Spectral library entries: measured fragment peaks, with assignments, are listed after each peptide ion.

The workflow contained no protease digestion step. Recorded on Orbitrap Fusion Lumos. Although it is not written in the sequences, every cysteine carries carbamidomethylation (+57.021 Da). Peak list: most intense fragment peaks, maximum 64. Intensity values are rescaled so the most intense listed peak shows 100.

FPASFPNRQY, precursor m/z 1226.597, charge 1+
120.08 (5) = imm. F, 126.06 (4),
138.05 (17), 169.10 (4) = internal PA,
212.10 (9) = internal PN, 217.13 (8) = a_2,
238.12 (7) = internal PAS-H2O, 245.13 (9) = b_2,
254.12 (4), 256.13 (8) = internal PAS,
316.16 (5) = b_3, 326.18 (12),
351.18 (23), 368.20 (11) = internal PNR,
375.20 (7) = a_4, 382.18 (4),
385.18 (16), 403.20 (15) = b_4,
449.21 (13), 451.24 (4),
462.21 (4), 466.24 (8) = y_3,
479.23 (18), 480.22 (6),
497.24 (10), 504.26 (6),
522.27 (17) = a_5, 532.25 (9) = b_5-H2O,
546.23 (5), 550.27 (7) = b_5,
563.26 (11), 643.28 (10),
660.31 (49) = y_5-NH3, 677.33 (25) = y_5,
761.36 (6) = b_7, 778.39 (4),
790.35 (4), 807.38 (12) = y_6-NH3,
824.40 (11) = y_6, 872.44 (4),
875.44 (5), 889.46 (10) = a_8,
894.41 (3) = y_7-NH3, 900.44 (7) = b_8-NH3,
911.43 (11) = y_7, 917.46 (30) = b_8,
934.49 (6), 935.47 (10),
982.47 (7) = y_8, 1017.52 (19) = a_9,
1028.50 (4) = b_9-NH3, 1045.52 (15) = b_9,
1046.50 (7), 1062.49 (6) = y_9-NH3,
1063.53 (100), 1077.51 (6),
1079.52 (13) = y_9, 1135.53 (7),
1184.57 (4), 1191.56 (7),
1192.54 (6), 1196.58 (12),
1208.58 (40) = prec-H2O, 1209.56 (51) = prec-NH3
Match confidence: firm